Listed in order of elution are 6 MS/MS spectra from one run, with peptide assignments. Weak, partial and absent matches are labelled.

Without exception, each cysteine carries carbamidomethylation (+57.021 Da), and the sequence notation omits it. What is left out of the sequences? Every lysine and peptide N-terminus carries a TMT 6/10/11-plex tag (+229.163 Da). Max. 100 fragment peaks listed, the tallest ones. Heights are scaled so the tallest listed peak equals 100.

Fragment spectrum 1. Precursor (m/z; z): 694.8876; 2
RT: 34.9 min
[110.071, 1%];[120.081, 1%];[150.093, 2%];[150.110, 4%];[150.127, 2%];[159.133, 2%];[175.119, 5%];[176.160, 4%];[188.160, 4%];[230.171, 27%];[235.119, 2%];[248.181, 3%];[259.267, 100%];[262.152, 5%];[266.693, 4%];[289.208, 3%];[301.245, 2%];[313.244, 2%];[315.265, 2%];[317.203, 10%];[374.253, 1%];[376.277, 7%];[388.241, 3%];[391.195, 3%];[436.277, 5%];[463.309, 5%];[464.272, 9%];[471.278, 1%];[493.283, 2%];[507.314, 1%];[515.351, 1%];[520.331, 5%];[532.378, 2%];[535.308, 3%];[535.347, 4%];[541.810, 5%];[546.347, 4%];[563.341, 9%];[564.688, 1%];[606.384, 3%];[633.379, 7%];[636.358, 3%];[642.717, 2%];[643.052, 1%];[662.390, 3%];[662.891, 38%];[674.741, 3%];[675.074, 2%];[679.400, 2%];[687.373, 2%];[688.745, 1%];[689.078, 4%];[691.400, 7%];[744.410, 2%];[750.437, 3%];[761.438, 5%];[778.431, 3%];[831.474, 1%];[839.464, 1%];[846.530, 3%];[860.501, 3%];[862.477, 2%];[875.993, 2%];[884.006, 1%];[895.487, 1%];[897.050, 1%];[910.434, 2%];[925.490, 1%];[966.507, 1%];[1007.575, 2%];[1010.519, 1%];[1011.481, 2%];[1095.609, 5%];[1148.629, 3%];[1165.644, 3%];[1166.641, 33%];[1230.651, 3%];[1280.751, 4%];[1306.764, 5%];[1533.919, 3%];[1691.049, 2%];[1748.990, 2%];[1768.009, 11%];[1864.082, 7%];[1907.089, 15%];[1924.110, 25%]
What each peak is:
m/z 376.277: y1 +K
m/z 463.309: y2 +S
m/z 317.203: b1 +S
m/z 464.272: b2 +F
m/z 563.341: b3 +V
m/z 691.400: b4 +Q
m/z 778.431: b5 +S
m/z 546.347: y3-CH4SO
m/z 633.379: y4-CH4SO
m/z 761.438: y5-CH4SO
m/z 860.501: y6-CH4SO
m/z 1007.575: y7-CH4SO
m/z 289.208: a1
m/z 436.277: a2
m/z 535.347: a3
m/z 750.437: a5
m/z 662.390: precursor-CH4SO++
m/z 120.081: Imm-F
m/z 230.171: cleaved tag
m/z 662.891: precursor-CH4SO++ M+1
Match: SFVQSM(ox)SK via the M+1 peak
Posterior probability: 0.90
Explained intensity: 32%
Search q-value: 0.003

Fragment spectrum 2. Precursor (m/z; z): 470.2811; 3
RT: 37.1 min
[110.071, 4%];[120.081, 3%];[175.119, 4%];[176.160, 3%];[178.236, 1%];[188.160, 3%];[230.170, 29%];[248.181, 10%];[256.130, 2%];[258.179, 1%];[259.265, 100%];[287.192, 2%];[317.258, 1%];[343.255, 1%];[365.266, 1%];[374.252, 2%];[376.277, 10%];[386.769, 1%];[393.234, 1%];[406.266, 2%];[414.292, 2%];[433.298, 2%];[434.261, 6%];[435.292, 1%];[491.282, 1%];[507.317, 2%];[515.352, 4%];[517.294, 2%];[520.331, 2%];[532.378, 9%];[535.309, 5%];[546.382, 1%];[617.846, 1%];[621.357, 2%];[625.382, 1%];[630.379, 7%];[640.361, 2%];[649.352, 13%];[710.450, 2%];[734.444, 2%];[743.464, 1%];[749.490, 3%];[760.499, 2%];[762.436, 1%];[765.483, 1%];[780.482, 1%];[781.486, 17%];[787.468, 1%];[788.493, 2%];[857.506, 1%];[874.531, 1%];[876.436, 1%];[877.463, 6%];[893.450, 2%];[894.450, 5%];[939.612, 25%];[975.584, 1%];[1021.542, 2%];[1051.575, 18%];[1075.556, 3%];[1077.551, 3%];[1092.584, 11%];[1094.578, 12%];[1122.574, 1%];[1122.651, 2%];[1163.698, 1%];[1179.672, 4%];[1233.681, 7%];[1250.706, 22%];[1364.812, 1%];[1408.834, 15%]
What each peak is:
m/z 376.277: y1 +K
m/z 532.378: y2 +R
m/z 874.531: y5 +NIN(deam)
m/z 975.584: y6 +T
m/z 1122.651: y7 +F
m/z 287.192: b1 +G
m/z 434.261: b2 +F
m/z 535.309: b3 +T
m/z 649.352: b4 +N
m/z 762.436: b5 +I
m/z 877.463: b6 +N(deam)
m/z 515.352: y2-NH3
m/z 258.179: y2-NH3++
m/z 630.379: y3-NH3
m/z 743.464: y4-NH3
m/z 857.506: y5-NH3
m/z 406.266: a2
m/z 507.317: a3
m/z 621.357: a4
m/z 734.444: a5
m/z 1408.834: precursor
m/z 120.081: Imm-F
m/z 230.170: cleaved tag
Match: GFTNIN(deam)RK
Posterior probability: 0.99
Error: -1.8 ppm
Explained intensity: 30%
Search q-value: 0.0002

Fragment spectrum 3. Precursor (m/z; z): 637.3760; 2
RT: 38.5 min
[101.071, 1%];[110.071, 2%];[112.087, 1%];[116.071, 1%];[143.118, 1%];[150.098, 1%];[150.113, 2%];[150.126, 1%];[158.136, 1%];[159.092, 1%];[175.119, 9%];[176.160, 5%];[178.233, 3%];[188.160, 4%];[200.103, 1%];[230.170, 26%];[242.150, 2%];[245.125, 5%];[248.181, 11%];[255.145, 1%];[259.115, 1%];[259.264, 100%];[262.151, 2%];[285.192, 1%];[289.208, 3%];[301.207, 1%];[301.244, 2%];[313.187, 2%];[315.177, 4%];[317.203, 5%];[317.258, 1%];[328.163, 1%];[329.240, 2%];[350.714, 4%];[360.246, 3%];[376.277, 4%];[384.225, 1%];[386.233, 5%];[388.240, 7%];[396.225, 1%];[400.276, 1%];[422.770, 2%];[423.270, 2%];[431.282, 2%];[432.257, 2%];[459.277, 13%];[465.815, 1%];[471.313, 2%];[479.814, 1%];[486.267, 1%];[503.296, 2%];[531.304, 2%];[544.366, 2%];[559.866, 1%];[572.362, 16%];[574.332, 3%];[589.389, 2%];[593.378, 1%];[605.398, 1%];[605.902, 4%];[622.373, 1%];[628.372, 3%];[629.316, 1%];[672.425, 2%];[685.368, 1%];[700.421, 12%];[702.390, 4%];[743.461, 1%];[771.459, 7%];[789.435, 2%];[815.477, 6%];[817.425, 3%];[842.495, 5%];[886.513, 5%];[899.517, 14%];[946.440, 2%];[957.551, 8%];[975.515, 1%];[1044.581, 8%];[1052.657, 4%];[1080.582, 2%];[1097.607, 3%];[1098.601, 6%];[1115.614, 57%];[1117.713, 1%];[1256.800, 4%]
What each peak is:
m/z 175.119: y1 +R
m/z 262.151: y2 +S
m/z 432.257: y4 +GI
m/z 503.296: y5 +A
m/z 574.332: y6 +A
m/z 702.390: y7 +Q
m/z 815.477: y8 +L
m/z 886.513: y9 +A
m/z 957.551: y10 +A
m/z 317.203: b1 +S
m/z 388.240: b2 +A
m/z 459.277: b3 +A
m/z 572.362: b4 +L
m/z 700.421: b5 +Q
m/z 771.459: b6 +A
m/z 842.495: b7 +A
m/z 899.517: b8 +G
m/z 245.125: y2-NH3
m/z 486.267: y5-NH3
m/z 685.368: y7-NH3
m/z 289.208: a1
m/z 360.246: a2
m/z 431.282: a3
m/z 544.366: a4
m/z 672.425: a5
m/z 743.461: a6
m/z 628.372: precursor-H2O++
m/z 200.103: internal AAG
m/z 242.150: internal AGI
m/z 313.187: internal ALQ
m/z 328.163: internal QAAG
m/z 384.225: internal AALQ
m/z 101.071: Imm-Q
m/z 112.087: Imm-R-NH3
m/z 230.170: cleaved tag
Match: SAALQAAGISR
Posterior probability: 0.99
Error: +1.7 ppm
Explained intensity: 39%
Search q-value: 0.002

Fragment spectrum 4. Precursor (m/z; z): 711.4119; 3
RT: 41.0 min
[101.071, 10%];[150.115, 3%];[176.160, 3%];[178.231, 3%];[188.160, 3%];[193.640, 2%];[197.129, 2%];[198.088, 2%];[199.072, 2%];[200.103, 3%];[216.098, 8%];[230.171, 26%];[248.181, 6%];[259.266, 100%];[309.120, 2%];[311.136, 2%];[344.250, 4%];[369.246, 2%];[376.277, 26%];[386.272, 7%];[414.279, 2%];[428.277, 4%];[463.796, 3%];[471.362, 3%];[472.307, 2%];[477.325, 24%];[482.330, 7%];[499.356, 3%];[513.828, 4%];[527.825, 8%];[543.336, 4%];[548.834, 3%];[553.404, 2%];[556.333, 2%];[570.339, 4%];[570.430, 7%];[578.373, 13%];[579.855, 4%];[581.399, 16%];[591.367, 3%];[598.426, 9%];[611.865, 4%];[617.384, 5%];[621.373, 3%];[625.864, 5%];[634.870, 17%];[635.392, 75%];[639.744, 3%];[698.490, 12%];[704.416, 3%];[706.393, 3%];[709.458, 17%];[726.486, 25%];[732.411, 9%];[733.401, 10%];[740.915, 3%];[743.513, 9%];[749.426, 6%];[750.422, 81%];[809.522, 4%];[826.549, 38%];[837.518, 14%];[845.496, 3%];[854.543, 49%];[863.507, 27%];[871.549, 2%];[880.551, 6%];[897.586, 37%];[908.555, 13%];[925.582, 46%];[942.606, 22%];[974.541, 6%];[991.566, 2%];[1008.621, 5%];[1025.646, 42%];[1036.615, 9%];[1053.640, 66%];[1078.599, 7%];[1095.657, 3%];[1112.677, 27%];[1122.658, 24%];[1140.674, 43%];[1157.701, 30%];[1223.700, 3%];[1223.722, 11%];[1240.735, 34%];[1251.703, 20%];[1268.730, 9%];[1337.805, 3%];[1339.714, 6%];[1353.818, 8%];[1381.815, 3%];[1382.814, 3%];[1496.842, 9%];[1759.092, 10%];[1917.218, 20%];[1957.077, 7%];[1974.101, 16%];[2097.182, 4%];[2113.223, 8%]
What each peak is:
m/z 376.277: y1 +K
m/z 477.325: y2 +T
m/z 578.373: y3 +T
m/z 635.392: y4 +G
m/z 750.422: y5 +N(deam)
m/z 863.507: y6 +L
m/z 991.566: y7 +Q
m/z 1078.599: y8 +S
m/z 386.272: b1 +R
m/z 193.640: b1++
m/z 499.356: b2 +L
m/z 598.426: b3 +V
m/z 726.486: b4 +Q
m/z 854.543: b5 +Q
m/z 925.582: b6 +A
m/z 1053.640: b7 +Q
m/z 1140.674: b8 +S
m/z 1268.730: b9 +Q
m/z 634.870: b9++
m/z 1381.815: b10 +L
m/z 1496.842: b11 +N(deam)
m/z 617.384: y4-H2O
m/z 732.411: y5-H2O
m/z 733.401: y5-NH3
m/z 845.496: y6-H2O
m/z 974.541: y7-NH3
m/z 482.330: b2-NH3
m/z 581.399: b3-NH3
m/z 709.458: b4-NH3
m/z 837.518: b5-NH3
m/z 908.555: b6-NH3
m/z 1036.615: b7-NH3
m/z 1122.658: b8-H2O
m/z 1251.703: b9-NH3
m/z 625.864: b9-H2O++
m/z 471.362: a2
m/z 570.430: a3
m/z 698.490: a4
m/z 826.549: a5
m/z 897.586: a6
m/z 1025.646: a7
m/z 1112.677: a8
m/z 1240.735: a9
m/z 1353.818: a10
m/z 198.088: internal QS-H2O
m/z 200.103: internal QA
m/z 216.098: internal QS
m/z 101.071: Imm-Q
m/z 230.171: cleaved tag
m/z 1382.814: b10 M+1
Match: RLVQQAQSQLN(deam)GTTK via the M+1 peak
Posterior probability: 0.90
Explained intensity: 72%

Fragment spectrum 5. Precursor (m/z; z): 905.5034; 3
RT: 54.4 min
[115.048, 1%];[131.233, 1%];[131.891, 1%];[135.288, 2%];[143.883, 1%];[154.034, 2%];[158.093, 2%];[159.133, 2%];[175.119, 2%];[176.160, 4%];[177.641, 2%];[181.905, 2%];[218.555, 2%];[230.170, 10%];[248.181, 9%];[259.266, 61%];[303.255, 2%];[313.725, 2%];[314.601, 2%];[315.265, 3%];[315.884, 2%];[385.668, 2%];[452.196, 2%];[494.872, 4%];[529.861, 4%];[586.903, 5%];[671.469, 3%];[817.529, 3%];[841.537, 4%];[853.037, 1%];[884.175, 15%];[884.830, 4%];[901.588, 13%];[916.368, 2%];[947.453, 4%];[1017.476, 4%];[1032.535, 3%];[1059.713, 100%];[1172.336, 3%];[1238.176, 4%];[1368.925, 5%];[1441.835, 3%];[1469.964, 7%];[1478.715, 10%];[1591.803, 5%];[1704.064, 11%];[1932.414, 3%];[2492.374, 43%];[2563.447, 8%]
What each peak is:
m/z 175.119: y1 +R
m/z 1059.713: b3 +KKD
m/z 586.903: b4++ +I
m/z 1368.925: b6 +PV
m/z 1469.964: b7 +T
m/z 1704.064: b9 +YA
m/z 158.093: y1-NH3
m/z 1017.476: y10-CH4SO
m/z 230.170: cleaved tag
Match: KKDIPVTYACATLGEM(ox)GR via the M+1 peak
Posterior probability: 0.60
Runners-up: something unlisted (prob. 0.40)

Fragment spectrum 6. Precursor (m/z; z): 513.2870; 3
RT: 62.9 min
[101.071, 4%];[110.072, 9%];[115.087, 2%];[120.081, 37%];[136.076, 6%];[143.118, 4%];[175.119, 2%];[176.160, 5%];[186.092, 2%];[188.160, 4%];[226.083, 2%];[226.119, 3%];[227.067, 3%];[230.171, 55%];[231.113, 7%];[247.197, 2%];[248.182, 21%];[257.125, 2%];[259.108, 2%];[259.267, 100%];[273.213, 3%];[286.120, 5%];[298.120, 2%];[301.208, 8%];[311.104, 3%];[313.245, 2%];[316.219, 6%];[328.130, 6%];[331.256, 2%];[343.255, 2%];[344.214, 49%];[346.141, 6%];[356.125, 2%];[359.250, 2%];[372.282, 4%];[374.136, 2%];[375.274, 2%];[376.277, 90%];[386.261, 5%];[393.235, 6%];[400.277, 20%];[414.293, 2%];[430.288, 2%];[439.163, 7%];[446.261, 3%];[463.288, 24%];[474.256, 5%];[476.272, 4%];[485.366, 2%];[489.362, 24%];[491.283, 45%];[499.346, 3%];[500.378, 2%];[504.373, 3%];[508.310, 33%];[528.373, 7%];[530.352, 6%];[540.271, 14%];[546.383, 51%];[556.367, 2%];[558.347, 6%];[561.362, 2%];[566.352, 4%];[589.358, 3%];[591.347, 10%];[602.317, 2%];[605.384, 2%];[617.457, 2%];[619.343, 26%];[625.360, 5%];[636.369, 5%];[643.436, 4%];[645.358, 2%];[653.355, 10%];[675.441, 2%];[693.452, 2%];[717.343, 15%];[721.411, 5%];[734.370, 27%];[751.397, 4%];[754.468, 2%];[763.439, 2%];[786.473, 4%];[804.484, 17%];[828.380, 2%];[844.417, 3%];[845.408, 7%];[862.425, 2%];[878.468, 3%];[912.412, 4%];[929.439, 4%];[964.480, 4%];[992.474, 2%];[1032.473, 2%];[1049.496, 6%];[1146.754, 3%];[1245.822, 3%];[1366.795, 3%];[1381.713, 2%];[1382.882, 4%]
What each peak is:
m/z 376.277: y1 +K
m/z 489.362: y2 +L
m/z 546.383: y3 +G
m/z 693.452: y4 +F
m/z 804.484: y5 +Q(-nh3)
m/z 344.214: b1 +N
m/z 491.283: b2 +F
m/z 619.343: b3 +Q
m/z 734.370: b4 +D
m/z 845.408: b5 +Q(-nh3)
m/z 992.474: b6 +F
m/z 1049.496: b7 +G
m/z 359.250: y1-NH3
m/z 528.373: y3-H2O
m/z 675.441: y4-H2O
m/z 474.256: b2-NH3
m/z 602.317: b3-NH3
m/z 717.343: b4-NH3
m/z 828.380: b5-NH3
m/z 1032.473: b7-NH3
m/z 316.219: a1
m/z 463.288: a2
m/z 591.347: a3
m/z 964.480: a6
m/z 227.067: internal DQ(-nh3)
m/z 231.113: internal Q(-nh3)F-CO
m/z 259.108: internal Q(-nh3)F
m/z 374.136: internal DQ(-nh3)F
m/z 101.071: Imm-Q
m/z 120.081: Imm-F
m/z 230.171: cleaved tag
Match: NFQDQ(-nh3)FGLK
Posterior probability: 0.75
Runners-up: something unlisted (prob. 0.25)

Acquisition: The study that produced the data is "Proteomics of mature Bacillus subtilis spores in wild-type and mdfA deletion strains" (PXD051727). The sample derives from Bacillus subtilis PY79. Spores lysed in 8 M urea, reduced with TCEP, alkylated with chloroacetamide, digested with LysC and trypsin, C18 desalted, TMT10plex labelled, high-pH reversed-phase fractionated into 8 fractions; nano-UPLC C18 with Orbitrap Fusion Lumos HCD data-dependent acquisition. Conditions of this sample: strain: PY79; material: mature spores; extract: high pH reversed-phase peptide fraction; fraction: 6. The proteins underwent trypsin digestion.